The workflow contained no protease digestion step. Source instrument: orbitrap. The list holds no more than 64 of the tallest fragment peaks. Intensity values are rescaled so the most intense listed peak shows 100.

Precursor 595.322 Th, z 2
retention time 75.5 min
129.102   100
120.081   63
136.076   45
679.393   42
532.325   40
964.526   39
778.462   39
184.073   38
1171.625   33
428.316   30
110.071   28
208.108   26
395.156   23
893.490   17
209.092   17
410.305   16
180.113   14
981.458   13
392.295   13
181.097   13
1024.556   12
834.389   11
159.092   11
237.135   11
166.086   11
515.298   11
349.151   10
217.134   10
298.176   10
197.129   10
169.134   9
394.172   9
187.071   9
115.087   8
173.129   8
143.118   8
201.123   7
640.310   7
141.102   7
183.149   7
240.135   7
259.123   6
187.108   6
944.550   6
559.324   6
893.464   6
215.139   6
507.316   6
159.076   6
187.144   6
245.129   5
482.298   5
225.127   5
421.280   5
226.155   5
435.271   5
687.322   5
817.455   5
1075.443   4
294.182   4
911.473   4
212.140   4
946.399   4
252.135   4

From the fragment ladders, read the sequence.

The precursor m/z of 595.322 at charge 2+ translates to a neutral mass of 1188.629 Da.

y series | from C-terminus | start H2O + H+ (19.018):
y1 166.086: +147.068 = F
y3 435.271: +269.185 = a gap, perhaps L/I + R
y4 532.325: +97.054 = P
y5 679.393: +147.068 = F
y6 778.462: +99.069 = V
y7 893.490: +115.028 = D
y8 964.526: +71.036 = A
Last y ion to MH+: 225.11 = a gap, perhaps P + Q

b series | from N-terminus | start H+ (1.007):
b(n) 911.473: +910.466 = a gap, not read here
b(n) 1024.556: +113.083 = L/I
The gap from the last b ion to the whole peptide (MH+, less water) is 147.07, which corresponds to F

Across the two ladders, b 911.473 to the complement of y 435.271: 156.10 = R

These singly charged ions give only part of the sequence: <225.11>ADVFPRLF. Mass does not tell L from I, so L stands for either.

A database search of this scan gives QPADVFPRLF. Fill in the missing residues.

QP weighs 225.111, for the gap of 225.11.
Total: 1188.629 Da calculated, 1188.629 Da from the precursor.

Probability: 0.99
Ions assigned:
120.08  imm F
166.09  y1
208.11  b2-H2O
209.09  b2-NH3
394.17  b4-H2O
395.16  b4-NH3
435.27  y3
515.30  y4-NH3
532.33  y4
640.31  b6-H2O
679.39  y5
778.46  y6
893.46  b8-H2O
893.49  y7
911.47  b8
964.53  y8
1024.56  b9